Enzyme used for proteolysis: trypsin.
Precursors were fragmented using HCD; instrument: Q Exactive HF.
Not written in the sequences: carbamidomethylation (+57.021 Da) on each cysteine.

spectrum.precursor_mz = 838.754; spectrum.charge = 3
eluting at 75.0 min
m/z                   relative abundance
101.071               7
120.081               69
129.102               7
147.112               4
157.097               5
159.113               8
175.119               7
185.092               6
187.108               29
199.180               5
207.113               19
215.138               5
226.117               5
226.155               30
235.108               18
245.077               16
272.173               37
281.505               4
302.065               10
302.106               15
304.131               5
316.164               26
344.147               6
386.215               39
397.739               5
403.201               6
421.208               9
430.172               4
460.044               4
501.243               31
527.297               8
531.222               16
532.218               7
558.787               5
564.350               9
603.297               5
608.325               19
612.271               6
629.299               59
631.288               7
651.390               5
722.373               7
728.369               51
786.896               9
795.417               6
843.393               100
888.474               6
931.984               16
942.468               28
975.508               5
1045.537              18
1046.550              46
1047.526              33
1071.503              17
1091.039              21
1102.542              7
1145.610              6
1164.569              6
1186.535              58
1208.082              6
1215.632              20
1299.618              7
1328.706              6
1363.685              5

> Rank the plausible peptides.
VSFSGSSPKPQLIDEVDVQDNPR, 99%

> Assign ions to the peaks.
ion	m/z
immonium Q	101.071
immonium F	120.081
int. SP-28	157.097
a2	159.113
y1	175.119
int. SP	185.092
b2	187.108
int. SF-28	207.113
int. PQ	226.117
int. PK	226.155
int. SF	235.108
int. DE	245.077
y2	272.173
b3-18	316.164
int. DEV	344.147
y3	386.215
b4-18	403.201
b4	421.208
y4	501.243
int. PKPQL	564.350
b12(2+)	608.325
y5-17	612.271
y5	629.299
b14(2+)	722.373
y6	728.369
b15(2+)	786.896
y7	843.393
y16(2+)	931.984
y8	942.468
y17(2+)	975.508
y19(2+)	1047.526
y9	1071.503
y20(2+)	1091.039
b11	1102.542
y21(2+)	1164.569
y10	1186.535
y22(2+)	1208.082
b12	1215.632
y11	1299.618
b13	1328.706

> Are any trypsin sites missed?
Missed sites: 0.

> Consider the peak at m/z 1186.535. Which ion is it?
For m/z 1186.535, the assignment is y10: the last 10 residues (DEVDVQDNPR), charge 1+.

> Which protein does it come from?
DNA repair protein RadA (radA, A0A3Q8CJU8, Liquorilactobacillus hordei), residues 49 to 71.

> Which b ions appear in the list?
b2, b4, b11, b12, b13, b14 and b15.